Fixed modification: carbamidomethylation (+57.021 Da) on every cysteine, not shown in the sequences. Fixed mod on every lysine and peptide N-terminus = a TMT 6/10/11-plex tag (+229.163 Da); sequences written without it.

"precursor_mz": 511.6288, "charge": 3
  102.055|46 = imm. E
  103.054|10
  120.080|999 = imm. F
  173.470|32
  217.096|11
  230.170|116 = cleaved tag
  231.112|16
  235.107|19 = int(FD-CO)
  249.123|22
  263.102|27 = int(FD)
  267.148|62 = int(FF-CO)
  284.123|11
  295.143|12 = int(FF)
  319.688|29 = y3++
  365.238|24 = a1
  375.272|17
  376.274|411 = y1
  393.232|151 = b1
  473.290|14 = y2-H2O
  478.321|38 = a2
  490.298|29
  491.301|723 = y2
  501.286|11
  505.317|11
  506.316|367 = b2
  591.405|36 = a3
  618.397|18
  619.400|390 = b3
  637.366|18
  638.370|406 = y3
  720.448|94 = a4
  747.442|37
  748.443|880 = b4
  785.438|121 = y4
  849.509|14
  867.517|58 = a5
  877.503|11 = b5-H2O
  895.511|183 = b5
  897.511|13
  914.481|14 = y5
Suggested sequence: YLLEFFDK [near certain, 99%]
PTMs: only the fixed ones | Monoisotopic mass: 1531.8692 Da | Matched intensity: 95% | Bonds covered: 7 of 7 | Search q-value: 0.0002 | Taxon: Chaetomium thermophilum | Precursor neutral mass: 1531.865 Da

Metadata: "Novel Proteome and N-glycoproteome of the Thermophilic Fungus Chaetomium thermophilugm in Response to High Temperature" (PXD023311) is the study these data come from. Material from Thermochaetoides thermophila was analysed. Recorded for this sample: strain: CGMCC 3.17990; material: mycelium; medium: CCM medium; time: 3 days growth; temperature: 30, 50 and 55 °C mixed in one TMT set; fraction: 15. Proteins were proteolysed with trypsin. Mass spectrometer: Q Exactive Plus. Fragmentation method: HCD.